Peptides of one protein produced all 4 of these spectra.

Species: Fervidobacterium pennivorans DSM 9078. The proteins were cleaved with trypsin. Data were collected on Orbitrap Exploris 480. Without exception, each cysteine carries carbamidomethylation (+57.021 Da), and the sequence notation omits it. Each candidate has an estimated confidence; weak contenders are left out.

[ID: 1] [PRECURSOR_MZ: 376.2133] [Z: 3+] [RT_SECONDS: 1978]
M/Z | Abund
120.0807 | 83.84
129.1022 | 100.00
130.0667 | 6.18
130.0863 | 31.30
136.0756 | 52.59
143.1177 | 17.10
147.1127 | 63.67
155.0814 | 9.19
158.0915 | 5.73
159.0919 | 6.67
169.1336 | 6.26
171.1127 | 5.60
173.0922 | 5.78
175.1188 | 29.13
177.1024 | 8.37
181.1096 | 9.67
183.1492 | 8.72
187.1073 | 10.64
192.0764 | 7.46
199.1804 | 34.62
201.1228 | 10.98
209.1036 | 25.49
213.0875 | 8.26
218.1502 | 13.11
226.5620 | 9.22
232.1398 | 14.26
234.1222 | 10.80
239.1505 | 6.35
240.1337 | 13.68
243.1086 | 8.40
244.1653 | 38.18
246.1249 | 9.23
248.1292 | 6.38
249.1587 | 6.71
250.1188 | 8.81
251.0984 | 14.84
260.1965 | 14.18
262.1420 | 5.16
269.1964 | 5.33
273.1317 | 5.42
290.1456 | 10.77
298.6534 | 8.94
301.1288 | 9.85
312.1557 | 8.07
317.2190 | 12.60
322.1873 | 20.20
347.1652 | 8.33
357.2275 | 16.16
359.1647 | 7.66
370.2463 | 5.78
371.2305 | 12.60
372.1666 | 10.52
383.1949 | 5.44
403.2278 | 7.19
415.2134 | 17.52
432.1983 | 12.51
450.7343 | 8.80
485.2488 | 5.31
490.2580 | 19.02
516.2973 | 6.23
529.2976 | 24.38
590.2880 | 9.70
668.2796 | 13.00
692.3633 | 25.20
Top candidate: LLAHYPDVAK, probability 0.99
Interpreted peaks:
129.1022	y1-H2O
147.1127	y1
136.0756	immonium Y
199.1804	a2
130.0863	y1-NH3
692.3633	y6
529.2976	y5
322.1873	internal LAH
415.2134	y7^2
218.1502	y2
317.2190	y3
201.1228	y2-NH3
372.1666	internal AHY
450.7343	y8^2
312.1557	internal PDV
383.1949	internal PDVA
485.2488	internal LAHY

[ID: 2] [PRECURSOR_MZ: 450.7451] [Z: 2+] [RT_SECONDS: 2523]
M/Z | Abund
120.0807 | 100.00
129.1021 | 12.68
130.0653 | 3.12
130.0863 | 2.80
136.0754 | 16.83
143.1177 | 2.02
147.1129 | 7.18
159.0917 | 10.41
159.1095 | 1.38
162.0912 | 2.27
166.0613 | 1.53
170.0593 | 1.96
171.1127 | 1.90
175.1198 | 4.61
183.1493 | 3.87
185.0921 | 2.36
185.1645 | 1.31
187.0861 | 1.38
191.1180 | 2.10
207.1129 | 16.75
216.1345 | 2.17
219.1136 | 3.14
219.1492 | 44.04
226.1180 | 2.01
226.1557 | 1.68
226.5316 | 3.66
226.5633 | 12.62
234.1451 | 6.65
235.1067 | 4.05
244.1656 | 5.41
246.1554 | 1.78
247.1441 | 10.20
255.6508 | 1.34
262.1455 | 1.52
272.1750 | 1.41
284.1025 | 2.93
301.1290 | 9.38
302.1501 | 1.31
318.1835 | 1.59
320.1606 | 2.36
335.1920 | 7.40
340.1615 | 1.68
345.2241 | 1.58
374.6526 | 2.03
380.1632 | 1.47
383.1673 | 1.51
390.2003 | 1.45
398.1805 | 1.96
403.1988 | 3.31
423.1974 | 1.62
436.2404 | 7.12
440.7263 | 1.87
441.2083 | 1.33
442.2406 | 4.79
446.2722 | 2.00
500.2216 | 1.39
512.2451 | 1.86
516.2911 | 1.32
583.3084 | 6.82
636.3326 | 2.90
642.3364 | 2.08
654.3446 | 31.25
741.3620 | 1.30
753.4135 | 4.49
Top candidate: FVAFTTSK, probability 0.99
Interpreted peaks:
120.0807	immonium F
219.1492	a2
654.3446	y6
129.1021	y1-H2O
247.1441	b2
335.1920	y3
147.1129	y1
436.2404	y4
583.3084	y5
234.1451	y2
753.4135	y7
219.1136	internal AF
636.3326	y6-H2O
130.0863	y1-NH3
320.1606	internal AFT
216.1345	y2-H2O
191.1180	internal AF-CO
143.1177	internal VA-CO
171.1127	internal VA
318.1835	b3
302.1501	internal AFT-H2O

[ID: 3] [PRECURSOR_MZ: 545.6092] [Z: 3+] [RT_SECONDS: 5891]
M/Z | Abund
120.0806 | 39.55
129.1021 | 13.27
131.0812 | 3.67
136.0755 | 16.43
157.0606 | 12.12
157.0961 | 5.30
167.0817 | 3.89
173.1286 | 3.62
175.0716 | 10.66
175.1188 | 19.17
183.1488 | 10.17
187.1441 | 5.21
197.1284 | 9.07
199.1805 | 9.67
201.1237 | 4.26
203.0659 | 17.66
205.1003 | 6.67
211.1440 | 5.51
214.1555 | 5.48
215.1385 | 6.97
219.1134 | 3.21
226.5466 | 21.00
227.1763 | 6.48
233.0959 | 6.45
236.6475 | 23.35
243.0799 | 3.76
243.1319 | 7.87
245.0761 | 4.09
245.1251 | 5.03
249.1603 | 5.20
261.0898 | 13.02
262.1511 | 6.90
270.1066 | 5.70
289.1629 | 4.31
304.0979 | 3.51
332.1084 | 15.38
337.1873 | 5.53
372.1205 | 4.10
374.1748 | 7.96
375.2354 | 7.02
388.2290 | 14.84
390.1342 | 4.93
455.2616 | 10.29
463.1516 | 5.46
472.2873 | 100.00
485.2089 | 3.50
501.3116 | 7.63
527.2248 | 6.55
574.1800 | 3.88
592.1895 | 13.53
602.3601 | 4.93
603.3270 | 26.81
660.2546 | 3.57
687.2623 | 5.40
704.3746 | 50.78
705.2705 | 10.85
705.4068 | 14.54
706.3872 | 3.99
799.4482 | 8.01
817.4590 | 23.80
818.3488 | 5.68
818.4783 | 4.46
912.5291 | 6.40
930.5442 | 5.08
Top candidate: SDEMELLLTMPISR, probability 0.99
Interpreted peaks:
472.2873	y4
704.3746	y6
603.3270	y5
817.4590	y7
236.6475	y4^2
175.1188	y1
203.0659	b2
332.1084	b3
592.1895	b5
261.0898	internal EM
705.2705	b6
175.0716	a2
455.2616	y4-NH3
183.1488	internal PI-CO
199.1805	internal LL-CO
197.1284	internal LT-H2O
799.4482	y7-H2O
374.1748	internal MEL
243.1319	internal EL
375.2354	y3
215.1385	internal LT
262.1511	y2
205.1003	internal TM-CO
227.1763	internal LL
233.0959	internal TM
912.5291	y8-H2O
211.1440	internal PI
463.1516	b4
687.2623	b6-H2O
187.1441	internal LT-CO
930.5442	y8
245.1251	y2-NH3
390.1342	internal EME
201.1237	internal IS
372.1205	internal EME-H2O
245.0761	internal DE
574.1800	b5-H2O
243.0799	internal EM-H2O
173.1286	internal IS-CO

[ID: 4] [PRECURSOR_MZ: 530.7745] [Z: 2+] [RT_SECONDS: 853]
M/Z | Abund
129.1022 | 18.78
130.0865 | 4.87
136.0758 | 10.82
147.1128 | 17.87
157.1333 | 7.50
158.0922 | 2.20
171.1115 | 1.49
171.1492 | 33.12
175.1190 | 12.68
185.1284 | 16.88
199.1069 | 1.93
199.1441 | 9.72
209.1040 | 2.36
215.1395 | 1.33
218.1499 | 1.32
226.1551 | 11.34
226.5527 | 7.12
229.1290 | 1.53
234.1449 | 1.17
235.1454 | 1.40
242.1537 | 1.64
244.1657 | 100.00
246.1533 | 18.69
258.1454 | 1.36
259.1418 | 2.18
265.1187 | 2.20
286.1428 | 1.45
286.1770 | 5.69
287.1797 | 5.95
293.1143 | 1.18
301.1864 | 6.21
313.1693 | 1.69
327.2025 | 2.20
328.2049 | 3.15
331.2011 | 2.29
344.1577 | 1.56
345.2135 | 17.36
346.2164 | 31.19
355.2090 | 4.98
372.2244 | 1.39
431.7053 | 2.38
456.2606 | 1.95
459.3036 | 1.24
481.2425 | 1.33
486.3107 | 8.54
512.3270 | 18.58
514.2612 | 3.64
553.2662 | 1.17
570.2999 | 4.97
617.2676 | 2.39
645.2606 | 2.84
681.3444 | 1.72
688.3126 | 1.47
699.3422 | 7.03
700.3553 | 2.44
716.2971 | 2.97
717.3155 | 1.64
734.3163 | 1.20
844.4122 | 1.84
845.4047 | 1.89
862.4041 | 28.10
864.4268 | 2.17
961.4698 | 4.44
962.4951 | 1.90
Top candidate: VVYENTHAK, probability 0.99
Interpreted peaks:
171.1492	a2
862.4041	y7
129.1022	y1-H2O
147.1128	y1
136.0758	immonium Y
199.1441	b2
699.3422	y6
355.2090	y3
570.2999	y5
130.0865	y1-NH3
961.4698	y8
431.7053	y7^2
456.2606	y4
481.2425	y8^2
218.1499	y2

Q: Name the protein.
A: Permease (DUF2074) (Ferpe_0802, H9UBM5).

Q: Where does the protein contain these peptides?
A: LLAHYPDVAK (65-74), SDEMELLLTMPISR (103-116), FVAFTTSK (225-232), VVYENTHAK (268-276).

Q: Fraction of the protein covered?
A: Covered: 41 of 514 residues = 8%.